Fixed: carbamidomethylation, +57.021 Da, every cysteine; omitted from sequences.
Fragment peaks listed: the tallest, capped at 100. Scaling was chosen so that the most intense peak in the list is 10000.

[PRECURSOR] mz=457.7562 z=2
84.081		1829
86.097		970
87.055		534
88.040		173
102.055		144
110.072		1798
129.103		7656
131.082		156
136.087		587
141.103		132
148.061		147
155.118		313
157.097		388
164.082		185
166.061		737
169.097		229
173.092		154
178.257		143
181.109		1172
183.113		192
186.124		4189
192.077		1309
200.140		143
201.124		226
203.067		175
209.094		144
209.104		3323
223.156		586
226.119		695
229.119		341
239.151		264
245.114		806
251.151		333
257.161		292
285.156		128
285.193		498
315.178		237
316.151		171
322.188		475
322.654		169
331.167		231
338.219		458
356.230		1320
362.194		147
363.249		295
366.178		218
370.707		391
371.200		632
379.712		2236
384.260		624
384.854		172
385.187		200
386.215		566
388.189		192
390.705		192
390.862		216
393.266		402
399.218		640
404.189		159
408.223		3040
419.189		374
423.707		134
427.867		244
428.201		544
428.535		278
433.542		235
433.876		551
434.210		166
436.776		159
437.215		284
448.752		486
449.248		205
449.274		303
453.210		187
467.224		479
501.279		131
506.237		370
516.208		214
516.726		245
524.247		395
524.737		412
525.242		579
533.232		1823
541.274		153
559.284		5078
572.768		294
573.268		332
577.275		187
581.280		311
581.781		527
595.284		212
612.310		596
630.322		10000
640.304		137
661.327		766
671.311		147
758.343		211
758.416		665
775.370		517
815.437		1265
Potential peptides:
#1 VGKATGRPE (99%)
Mods: none
Calculated monoisotopic mass: 913.4981 Da
Cleavages seen: 6 of 8
From protein: U3 small nucleolar ribonucleoprotein protein MPP10 (MPHOSPH10, O00566)
Species: Homo sapiens
Stretches of unproven order: T5-R7
What each peak is: [(84.081, "imm(K-NH3)"), (102.055, "imm(E)"), (129.103, "a2"), (148.061, "y1"), (157.097, "b2"), (173.092, "AT internal"), (186.124, "GK internal"), (200.140, "KA internal"), (245.114, "y2"), (257.161, "GKA internal"), (285.193, "b3"), (315.178, "TGR internal"), (338.219, "b4-H2O"), (356.230, "b4"), (370.707, "y7-H2O 2+"), (371.200, "y7-NH3 2+"), (379.712, "y7 2+"), (386.215, "ATGR internal"), (399.218, "y8-H2O 2+"), (408.223, "y8 2+"), (448.752, "precursor-H2O 2+"), (449.248, "precursor-NH3 2+"), (541.274, "y5-H2O"), (559.284, "y5"), (612.310, "y6-H2O"), (630.322, "y6"), (758.416, "y7"), (815.437, "y8")]

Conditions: The origin of the sample is Homo sapiens. Recorded for this sample: material: cell lysate affinity pull-down; extract: anti-HA pull-down. Enzyme: Glu-C. Recorded with HCD fragmentation (instrument: Orbitrap Fusion Lumos).